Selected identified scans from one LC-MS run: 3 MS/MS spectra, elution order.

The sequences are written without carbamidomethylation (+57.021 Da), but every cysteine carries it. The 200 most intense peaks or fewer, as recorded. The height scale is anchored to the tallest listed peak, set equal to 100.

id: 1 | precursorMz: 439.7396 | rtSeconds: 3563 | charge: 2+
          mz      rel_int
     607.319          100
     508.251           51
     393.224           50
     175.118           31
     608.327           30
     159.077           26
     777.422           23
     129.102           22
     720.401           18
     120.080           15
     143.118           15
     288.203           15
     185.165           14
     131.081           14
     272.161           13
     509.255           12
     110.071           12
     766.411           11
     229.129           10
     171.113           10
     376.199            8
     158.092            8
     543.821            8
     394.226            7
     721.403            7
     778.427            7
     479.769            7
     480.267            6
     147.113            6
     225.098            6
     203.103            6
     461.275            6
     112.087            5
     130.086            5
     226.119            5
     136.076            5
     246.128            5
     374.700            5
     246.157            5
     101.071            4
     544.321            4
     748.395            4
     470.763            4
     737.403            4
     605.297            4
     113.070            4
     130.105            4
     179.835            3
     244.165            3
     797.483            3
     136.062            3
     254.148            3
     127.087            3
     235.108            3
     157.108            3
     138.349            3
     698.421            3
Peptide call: TGIVDFAR - very strong
Modified residues: none
Peak identities: 175.12 y1, 246.16 y2, 393.22 y3, 508.25 y4, 607.32 y5, 720.40 y6, 777.42 y7, 159.08 b2, 272.16 b3, 157.11 y1-H2O, 158.09 y1-NH3, 229.13 y2-NH3, 376.20 y3-NH3, 254.15 b3-H2O, 131.08 a2, 244.17 a3, 143.12 internal GI-CO, 171.11 internal GI, 112.09 immonium R-NH3, 120.08 immonium F, 394.23 y3 isotope, 509.26 y4 isotope, 608.33 y5 isotope, 721.40 y6 isotope, 778.43 y7 isotope

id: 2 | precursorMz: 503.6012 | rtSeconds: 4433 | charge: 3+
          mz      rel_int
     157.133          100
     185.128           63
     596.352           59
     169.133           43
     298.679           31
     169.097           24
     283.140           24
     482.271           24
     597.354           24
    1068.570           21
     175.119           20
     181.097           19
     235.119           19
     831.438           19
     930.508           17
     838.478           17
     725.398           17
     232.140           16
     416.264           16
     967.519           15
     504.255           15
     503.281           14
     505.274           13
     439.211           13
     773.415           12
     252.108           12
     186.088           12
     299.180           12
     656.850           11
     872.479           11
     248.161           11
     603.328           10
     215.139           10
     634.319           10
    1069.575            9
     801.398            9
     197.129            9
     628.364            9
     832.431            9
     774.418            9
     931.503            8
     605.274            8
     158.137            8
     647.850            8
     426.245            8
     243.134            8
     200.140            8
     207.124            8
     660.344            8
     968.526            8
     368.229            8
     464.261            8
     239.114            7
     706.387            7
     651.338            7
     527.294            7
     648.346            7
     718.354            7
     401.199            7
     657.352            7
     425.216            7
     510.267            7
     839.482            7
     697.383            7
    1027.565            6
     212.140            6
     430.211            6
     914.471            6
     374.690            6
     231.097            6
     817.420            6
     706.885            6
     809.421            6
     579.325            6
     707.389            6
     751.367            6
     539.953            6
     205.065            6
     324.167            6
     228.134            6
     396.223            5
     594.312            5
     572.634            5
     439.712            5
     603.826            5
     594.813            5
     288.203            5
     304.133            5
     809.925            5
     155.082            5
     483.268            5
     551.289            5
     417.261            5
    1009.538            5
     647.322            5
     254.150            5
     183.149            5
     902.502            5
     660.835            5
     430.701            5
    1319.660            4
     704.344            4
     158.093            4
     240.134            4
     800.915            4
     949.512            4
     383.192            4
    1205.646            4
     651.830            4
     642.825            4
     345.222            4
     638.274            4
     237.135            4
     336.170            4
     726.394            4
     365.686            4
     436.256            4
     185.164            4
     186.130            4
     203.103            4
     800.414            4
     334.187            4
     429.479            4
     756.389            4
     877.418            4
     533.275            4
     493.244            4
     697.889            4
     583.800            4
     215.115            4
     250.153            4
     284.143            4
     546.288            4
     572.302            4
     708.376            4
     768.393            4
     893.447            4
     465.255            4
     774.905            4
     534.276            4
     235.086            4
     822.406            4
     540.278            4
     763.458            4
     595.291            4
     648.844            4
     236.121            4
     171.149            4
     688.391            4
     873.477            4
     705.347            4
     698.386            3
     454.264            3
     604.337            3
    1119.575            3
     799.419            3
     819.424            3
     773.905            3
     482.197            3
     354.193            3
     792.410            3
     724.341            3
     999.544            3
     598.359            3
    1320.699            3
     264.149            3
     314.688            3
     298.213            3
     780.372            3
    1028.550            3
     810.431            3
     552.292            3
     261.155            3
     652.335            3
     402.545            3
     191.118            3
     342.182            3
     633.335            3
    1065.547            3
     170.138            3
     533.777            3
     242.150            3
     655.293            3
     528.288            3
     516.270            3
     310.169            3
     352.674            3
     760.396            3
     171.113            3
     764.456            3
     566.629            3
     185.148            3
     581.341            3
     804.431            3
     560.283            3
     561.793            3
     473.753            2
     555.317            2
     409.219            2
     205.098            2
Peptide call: M(ox)GVPVHVNIEEIR - strong
Modified residues: oxidation on M1
Peak identities: 175.12 y1, 288.20 y2, 546.29 y4, 773.42 y6, 872.48 y7, 1009.54 y8, 505.27 y8++, 1205.65 y10, 603.33 y10++, 205.07 b2, 304.13 b3, 158.09 y1-NH3, 756.39 y6-NH3, 240.13 b3-CH4SO, 436.26 b5-CH4SO, 473.75 b9-NH3++, 1028.55 b10-CH4SO, 482.27 p-CH4SO+++, 603.83 y10++ isotope, 774.42 y6 isotope, 873.48 y7 isotope

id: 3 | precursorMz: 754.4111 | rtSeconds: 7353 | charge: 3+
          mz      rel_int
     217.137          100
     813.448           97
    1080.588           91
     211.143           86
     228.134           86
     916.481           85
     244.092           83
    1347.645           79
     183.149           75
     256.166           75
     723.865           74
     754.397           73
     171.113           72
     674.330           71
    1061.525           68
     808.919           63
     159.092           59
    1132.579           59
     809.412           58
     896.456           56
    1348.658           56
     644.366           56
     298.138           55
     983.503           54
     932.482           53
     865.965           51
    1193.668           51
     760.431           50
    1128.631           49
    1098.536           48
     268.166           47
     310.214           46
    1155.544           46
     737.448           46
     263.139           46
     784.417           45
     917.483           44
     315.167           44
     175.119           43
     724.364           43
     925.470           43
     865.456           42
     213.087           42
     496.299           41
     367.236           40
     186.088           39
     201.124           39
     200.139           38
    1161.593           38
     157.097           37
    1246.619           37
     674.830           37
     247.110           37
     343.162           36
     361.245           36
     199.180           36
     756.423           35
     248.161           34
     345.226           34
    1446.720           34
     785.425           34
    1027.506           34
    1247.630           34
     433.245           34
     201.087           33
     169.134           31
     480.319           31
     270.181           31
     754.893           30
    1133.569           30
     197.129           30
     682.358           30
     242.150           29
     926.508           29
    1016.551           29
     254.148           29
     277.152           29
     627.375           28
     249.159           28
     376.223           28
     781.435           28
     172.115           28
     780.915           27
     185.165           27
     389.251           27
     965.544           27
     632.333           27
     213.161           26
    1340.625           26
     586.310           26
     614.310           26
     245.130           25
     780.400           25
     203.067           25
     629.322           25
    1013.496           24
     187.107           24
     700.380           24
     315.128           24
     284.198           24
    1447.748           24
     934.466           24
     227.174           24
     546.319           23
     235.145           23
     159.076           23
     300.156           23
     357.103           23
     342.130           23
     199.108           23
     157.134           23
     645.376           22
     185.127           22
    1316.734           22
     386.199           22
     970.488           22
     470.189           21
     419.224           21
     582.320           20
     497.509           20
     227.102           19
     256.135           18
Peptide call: GVVYLLGIVTNAEGDKATDVAR - very strong
Modified residues: none
Peak identities: 175.12 y1, 345.23 y3, 632.33 y6, 760.43 y7, 932.48 y9, 1061.53 y10, 1347.65 y13, 674.33 y13++, 1446.72 y14, 723.87 y14++, 780.40 y15++, 808.92 y16++, 865.46 y17++, 157.10 b2, 256.17 b3, 419.22 b4, 270.18 internal GIV, 284.20 internal LLG, 315.13 internal NAE, 315.17 internal VTN, 376.22 internal VYL, 674.83 y13++ isotope, 724.36 y14++ isotope, 865.97 y17++ isotope, 1348.66 y13 isotope

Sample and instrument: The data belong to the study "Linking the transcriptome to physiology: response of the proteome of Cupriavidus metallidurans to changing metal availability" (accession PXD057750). Sample organism: Cupriavidus metallidurans CH34. Conditions of this sample: medium: Tris-buffered mineral salt medium with sodium gluconate. Proteins were digested with trypsin. Run on Orbitrap Exploris 480, fragmented with HCD.